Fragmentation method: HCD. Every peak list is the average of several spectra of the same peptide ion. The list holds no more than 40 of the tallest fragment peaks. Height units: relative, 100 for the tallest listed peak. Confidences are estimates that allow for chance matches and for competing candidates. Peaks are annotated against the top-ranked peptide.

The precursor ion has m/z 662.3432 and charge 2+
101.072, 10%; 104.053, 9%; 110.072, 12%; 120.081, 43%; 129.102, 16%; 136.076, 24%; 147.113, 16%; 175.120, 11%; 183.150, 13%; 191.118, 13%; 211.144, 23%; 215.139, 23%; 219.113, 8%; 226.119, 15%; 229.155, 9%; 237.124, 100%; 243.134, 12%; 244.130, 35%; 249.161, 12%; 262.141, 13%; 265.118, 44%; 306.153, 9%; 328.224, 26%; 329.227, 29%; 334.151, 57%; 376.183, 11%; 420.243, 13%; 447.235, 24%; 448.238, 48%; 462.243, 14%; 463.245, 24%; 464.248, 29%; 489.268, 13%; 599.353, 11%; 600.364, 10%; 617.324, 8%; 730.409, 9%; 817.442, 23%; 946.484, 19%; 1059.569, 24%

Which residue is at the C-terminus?
Lysine, K.

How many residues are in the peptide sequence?
11 residues.

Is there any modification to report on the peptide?
No modification to report.

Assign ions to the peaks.
147.113  y1
262.141  y2
376.183  y3
489.268  y4
617.324  y5
730.409  y6
817.442  y7
946.484  y8
1059.569  y9
265.118  b2
129.102  y1-H2O
244.130  y2-H2O
237.124  a2
101.072  imm. Q
136.076  imm. Y

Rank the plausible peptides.
TYLESIQLNDK (prob. 99%)

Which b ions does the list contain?
b2.

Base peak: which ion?
The ion observed at m/z 237.124 is a2. It represents the first 2 residues (TY), charge 1+, minus CO.

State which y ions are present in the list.
y1, y2, y3, y4, y5, y6, y7, y8 and y9.